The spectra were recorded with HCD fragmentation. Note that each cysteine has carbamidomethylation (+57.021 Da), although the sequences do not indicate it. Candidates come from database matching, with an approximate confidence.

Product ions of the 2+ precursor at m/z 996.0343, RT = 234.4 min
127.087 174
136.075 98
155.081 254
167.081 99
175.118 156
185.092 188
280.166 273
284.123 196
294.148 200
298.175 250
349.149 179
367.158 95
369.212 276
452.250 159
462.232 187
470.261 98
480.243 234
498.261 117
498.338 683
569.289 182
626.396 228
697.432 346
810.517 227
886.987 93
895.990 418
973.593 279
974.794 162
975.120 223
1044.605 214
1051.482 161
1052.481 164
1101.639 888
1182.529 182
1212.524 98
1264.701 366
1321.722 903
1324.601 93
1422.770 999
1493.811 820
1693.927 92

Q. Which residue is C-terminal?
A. It is arginine (R).

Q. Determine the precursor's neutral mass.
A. Computed: 1990.054 Da. Method: (m/z − 1.00728) × 2.

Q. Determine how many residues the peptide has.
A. A total of 19 residues.

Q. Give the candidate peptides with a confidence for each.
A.
#1 EAPSLATGYGAYLAQPLLR	almost certain, 99%

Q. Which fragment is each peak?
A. 1422.77 y13; 1321.72 y12; 1101.64 y10; 1493.81 y14; 498.34 y4; 895.99 y17^2; 1264.70 y11; 697.43 y6; 369.21 internal APSL; 280.17 internal PSL-H2O; 298.18 internal PSL; 480.24 b5-H2O; 626.40 y5; 810.52 y7; 185.09 internal PS; 569.29 b6; 349.15 internal GYGA; 175.12 y1; 167.08 internal PS-H2O; 470.26 internal PSLAT; 136.08 immonium Y; 367.16 b4-H2O; 886.99 y17-H2O^2; 1693.93 y16

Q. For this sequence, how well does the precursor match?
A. We calculate m/z 996.0335, so the error is +0.8 ppm.

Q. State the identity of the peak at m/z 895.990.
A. The ion y17^2 accounts for m/z 895.990: the last 17 residues (PSLATGYGAYLAQPLLR), charge 2+.